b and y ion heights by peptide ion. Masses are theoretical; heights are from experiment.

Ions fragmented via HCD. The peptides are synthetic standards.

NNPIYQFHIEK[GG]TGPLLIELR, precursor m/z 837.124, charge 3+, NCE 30
175.119 15 y1
229.093 41 b2
288.203 11 y2
326.146 14 b3
417.246 7 y3
427.279 12 y7++
530.330 11 y4
627.382 6 y10++
643.414 11 y5
816.975 15 y13++
853.551 33 y7
890.509 18 y14++
910.572 34 y8
954.539 15 y15++
1011.620 21 y9
1036.070 68 y16++
1092.612 17 y17++
1141.139 100 y18++
1253.758 6 y10
1382.800 10 y11
1495.884 4 y12

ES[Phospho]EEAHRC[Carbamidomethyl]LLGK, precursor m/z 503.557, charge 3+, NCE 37
147.113 50 y1
204.134 100 y2
317.218 33 y3
373.721 19 y6++
430.302 7 y4
442.250 50 y7++
477.769 58 y8++
542.290 28 y9++
590.333 12 y5
606.811 6 y10++
746.434 21 y6
883.493 12 y7
954.530 7 y8

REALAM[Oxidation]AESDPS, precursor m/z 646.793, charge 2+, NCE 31
203.103 100 y2
318.130 7 y3
344.676 10 b6++
380.195 5 b7++
444.716 3 b8++
470.272 5 b4
541.309 9 b5
688.345 12 b6
759.382 8 b7
888.424 10 b8
975.456 7 b9
1090.483 57 b10

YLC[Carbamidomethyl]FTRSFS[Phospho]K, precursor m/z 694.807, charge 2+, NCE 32
147.113 27 y1
277.155 100 b2
437.185 59 b3
805.360 12 y6
841.403 25 b6
928.435 17 b7
1075.503 22 b8
1112.459 19 y8

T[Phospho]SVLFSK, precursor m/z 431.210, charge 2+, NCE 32
147.113 26 y1
234.145 54 y2
247.652 2 y4++
297.186 3 y5++
340.703 2 y6++
368.122 2 b3
381.213 57 y3
494.297 100 y4
593.366 38 y5
680.398 84 y6

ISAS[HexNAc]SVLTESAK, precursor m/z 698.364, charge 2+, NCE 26
147.113 12 y1
201.123 100 b2
272.160 10 b3
305.182 17 y3
434.225 17 y4
535.272 67 y5
648.356 94 y6
747.425 51 y7
834.457 58 y8
1124.568 11 y9

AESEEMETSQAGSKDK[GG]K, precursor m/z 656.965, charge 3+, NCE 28
201.087 30 b2
288.119 5 b3
389.251 8 y2
417.162 2 b4
424.235 1 y7++
488.265 1 y8++
504.278 1 y3
531.781 4 y9++
546.204 2 b5
582.304 13 y10++
646.826 21 y11++
677.245 2 b6
712.346 33 y12++
719.405 1 y5
776.426 4 y6
776.867 35 y13++
841.388 19 y14++
847.463 4 y7
884.905 100 y15++
949.426 3 y16++
975.522 1 y8
1062.554 3 y9
1163.601 2 y10
1292.644 1 y11